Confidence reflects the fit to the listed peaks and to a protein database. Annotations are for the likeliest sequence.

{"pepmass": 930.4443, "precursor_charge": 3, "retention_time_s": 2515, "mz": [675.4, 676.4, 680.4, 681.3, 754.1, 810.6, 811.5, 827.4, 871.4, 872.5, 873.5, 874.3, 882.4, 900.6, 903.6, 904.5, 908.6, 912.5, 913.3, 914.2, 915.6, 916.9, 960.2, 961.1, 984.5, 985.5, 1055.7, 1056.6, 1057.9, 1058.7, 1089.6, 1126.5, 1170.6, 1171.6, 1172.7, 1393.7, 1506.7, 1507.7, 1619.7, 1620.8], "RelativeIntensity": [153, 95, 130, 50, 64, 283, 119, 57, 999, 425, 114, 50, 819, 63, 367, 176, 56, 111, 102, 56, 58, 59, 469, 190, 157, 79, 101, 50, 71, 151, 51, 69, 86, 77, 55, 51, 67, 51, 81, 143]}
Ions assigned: [(675.4, "y6"), (871.4, "y8"), (984.5, "y9"), (1170.6, "y10"), (1055.7, "y19++"), (680.4, "b7"), (1393.7, "b14"), (1506.7, "b15"), (1619.7, "b16"), (810.6, "b16++"), (903.6, "b17++"), (960.2, "b18++"), (1057.9, "b20++"), (681.3, "b7 13C"), (872.5, "y8 13C"), (985.5, "y9 13C"), (1171.6, "y10 13C"), (1507.7, "b15 13C")]
Peptide: STGGEFTPGSEVDELIWLPVPDAMNK
ID confidence: probable
Elemental formula: C124H189N29O42S; Matched intensity: 58%; Backbone bonds with an ion: 7 of 25; Observed mass: 2788.311 Da

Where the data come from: The sample is from Mycobacterium tuberculosis variant bovis BCG. The sample: strain: BCG; material: membrane vesicles; extract: SDS-PAGE in-gel tryptic digest. Enzyme: trypsin. Run on LTQ Orbitrap Velos Pro. MS2 resolution: low (0.5 m/z tolerance).